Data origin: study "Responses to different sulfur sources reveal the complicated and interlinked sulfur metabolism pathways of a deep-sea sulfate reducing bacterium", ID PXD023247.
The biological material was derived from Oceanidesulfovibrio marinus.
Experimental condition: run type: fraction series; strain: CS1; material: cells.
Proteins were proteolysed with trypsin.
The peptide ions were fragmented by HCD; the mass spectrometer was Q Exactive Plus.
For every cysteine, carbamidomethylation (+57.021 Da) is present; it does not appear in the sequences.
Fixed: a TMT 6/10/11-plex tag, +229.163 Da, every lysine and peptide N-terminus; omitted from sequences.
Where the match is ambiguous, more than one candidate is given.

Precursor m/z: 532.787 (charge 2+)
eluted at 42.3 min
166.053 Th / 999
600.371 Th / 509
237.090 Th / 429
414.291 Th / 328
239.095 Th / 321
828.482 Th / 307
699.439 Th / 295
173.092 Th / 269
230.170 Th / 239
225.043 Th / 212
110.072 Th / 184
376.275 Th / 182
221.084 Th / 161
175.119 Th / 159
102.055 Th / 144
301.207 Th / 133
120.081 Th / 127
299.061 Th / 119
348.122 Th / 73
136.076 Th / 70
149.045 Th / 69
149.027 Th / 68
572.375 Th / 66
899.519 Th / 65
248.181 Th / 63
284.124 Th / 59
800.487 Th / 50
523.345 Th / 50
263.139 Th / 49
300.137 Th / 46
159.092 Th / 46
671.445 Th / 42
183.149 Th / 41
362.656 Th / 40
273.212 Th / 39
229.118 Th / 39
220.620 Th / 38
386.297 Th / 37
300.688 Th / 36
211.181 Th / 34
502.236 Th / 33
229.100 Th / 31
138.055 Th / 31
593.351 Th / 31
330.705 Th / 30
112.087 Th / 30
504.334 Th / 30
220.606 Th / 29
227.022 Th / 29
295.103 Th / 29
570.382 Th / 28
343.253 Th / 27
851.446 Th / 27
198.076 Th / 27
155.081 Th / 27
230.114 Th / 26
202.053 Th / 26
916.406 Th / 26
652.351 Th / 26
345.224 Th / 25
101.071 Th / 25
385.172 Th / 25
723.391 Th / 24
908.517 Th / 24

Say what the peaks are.
166.053: y1; 237.090: y2; 301.207: b1; 414.291: b2; 600.371: b3; 699.439: b4; 828.482: b5; 899.519: b6; 173.092: y2-CH4SO; 348.122: y3-H2O; 273.212: a1; 386.297: a2; 572.375: a3; 671.445: a4; 800.487: a5; 229.118: VE internal; 102.055: immonium E; 159.092: immonium W; 230.170: whole tag

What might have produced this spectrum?
ALWVEAM[+15.9949] [0.99]